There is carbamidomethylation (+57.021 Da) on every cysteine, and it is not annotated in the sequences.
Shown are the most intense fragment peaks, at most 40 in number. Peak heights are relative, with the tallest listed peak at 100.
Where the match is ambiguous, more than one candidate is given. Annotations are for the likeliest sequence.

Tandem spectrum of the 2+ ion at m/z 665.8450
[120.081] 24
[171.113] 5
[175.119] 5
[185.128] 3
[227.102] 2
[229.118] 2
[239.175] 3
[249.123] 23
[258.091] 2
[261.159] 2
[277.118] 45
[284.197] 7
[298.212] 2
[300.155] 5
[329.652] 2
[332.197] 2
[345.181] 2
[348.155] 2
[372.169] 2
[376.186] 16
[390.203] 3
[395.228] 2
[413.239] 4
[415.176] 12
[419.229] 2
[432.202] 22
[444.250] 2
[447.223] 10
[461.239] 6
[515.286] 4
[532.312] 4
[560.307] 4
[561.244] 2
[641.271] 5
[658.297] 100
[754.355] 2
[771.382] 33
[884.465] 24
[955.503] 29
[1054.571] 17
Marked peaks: y1 +R = 175.119 | y3 +PC = 432.202 | y4 +E = 561.244 | y5 +P = 658.297 | y5^2 = 329.652 | y6 +L = 771.382 | y7 +L = 884.465 | y8 +A = 955.503 | y9 +V = 1054.571 | b2 +FE = 277.118 | b3 +V = 376.186 | b4 +A = 447.223 | b5 +L = 560.307 | y3-NH3 = 415.176 | y5-NH3 = 641.271 | y6-NH3 = 754.355 | a2 = 249.123 | a4 = 419.229 | a5 = 532.312 | VA internal = 171.113 | AL internal = 185.128 | PE internal = 227.102 | EV internal = 229.118 | PC internal = 258.091 | VAL internal = 284.197 | ALL internal = 298.212 | EVA internal = 300.155 | EVAL internal = 413.239 | F immonium = 120.081
Candidates:
- FEVALLPEPCR, 0.99
Calculated monoisotopic mass: 1329.6751 Da; Precursor mass error: +0.3 ppm; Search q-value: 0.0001; Neutral mass: 1329.675 Da

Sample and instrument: The sample comes from Bos taurus. Sample details: material: rod outer segment membranes. Peptides were produced with trypsin as the protease. Peptides were fragmented with HCD and the spectra were recorded on Orbitrap Exploris 480.